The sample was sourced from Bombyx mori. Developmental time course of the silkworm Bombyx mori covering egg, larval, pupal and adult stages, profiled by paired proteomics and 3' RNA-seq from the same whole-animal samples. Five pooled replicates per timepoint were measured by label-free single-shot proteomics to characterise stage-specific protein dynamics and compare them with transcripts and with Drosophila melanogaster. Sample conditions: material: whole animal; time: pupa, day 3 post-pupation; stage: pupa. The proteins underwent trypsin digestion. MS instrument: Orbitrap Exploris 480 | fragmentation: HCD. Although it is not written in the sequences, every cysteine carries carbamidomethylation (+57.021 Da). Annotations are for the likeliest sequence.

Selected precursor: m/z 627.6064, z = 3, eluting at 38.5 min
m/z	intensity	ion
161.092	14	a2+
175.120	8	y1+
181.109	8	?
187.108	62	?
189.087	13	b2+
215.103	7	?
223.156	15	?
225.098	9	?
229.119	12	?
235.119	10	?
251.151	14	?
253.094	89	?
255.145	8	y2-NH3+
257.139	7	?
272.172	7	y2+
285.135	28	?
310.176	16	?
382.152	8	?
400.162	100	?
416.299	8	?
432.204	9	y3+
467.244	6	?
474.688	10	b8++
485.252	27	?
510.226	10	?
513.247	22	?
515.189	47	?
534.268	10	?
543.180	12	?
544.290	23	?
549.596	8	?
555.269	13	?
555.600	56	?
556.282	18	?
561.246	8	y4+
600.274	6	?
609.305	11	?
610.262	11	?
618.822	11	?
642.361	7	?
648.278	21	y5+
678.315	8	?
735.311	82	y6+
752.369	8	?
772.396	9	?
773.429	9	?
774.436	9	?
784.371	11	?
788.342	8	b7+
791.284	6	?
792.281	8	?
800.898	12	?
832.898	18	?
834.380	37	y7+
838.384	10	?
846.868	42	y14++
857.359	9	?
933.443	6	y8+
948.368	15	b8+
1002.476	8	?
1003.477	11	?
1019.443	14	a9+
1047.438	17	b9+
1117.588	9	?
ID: STGCRPECVVSSECPR
Match probability: 0.99
Other contenders: none found
Mods: only the fixed ones
Chemical formula: C72H121N25O28S3
Calculated monoisotopic mass: 1879.7975 Da
Error: -0.1 ppm
Intensity explained: 27%
Bonds covered: 10 of 15
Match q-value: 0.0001
From protein: Dumpy (692894, A0A8R2QU45)
Stretches of unproven order: S1-T2, G3-E7